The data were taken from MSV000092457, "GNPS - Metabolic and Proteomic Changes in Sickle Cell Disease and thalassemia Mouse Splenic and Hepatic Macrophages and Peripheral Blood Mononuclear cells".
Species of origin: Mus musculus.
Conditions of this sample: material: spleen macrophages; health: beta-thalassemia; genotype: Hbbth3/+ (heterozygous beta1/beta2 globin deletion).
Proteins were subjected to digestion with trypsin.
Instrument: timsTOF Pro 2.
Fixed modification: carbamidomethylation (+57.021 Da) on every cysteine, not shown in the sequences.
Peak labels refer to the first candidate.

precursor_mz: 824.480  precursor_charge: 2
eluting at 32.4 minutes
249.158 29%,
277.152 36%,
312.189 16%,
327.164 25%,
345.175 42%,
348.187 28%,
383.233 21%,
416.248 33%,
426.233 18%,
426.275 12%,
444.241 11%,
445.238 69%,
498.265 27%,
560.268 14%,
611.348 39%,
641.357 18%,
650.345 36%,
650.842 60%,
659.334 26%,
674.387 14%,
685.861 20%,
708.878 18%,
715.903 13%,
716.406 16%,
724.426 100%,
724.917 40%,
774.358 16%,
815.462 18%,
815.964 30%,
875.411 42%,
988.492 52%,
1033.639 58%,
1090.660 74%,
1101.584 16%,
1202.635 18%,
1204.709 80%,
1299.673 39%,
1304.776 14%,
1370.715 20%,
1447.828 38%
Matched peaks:
327.164: b4-H2O
345.175: b4
383.233: y3
416.248: a5
426.233: b5-H2O
444.241: b5
498.265: y4
611.348: y5
715.903: y14-NH3++
716.406: y14-NH3++ isotope
724.426: y6
815.462: precursor-H2O++
815.964: precursor-NH3++
1033.639: y9
1090.660: y10
1204.709: y11
1447.828: y14
Plausible peptides: {"TVSGVNGPLVILDHVK": "almost certain, 99%"}
Formula: C74H126N20O22
Calculated mass: 1646.9356 Da
Bonds covered: 9 of 15
Protein match: V-type proton ATPase subunit B, brain isoform (Atp6v1b2, P62814)
Protein's organism: Mus musculus
Observed mass: 1646.945 Da
Order not fixed by the main ion series: T1-V2, S3-G4, P8-V10, H14-K16
Probable co-eluting peptide: YLAPTILTDVDPNSK (2+), giving b2 277.152, y3 348.187, y4 445.238, y5 560.268, y6 659.334, y7 774.358, y8 875.411, y9 988.492, b12 1299.673, y13 1370.715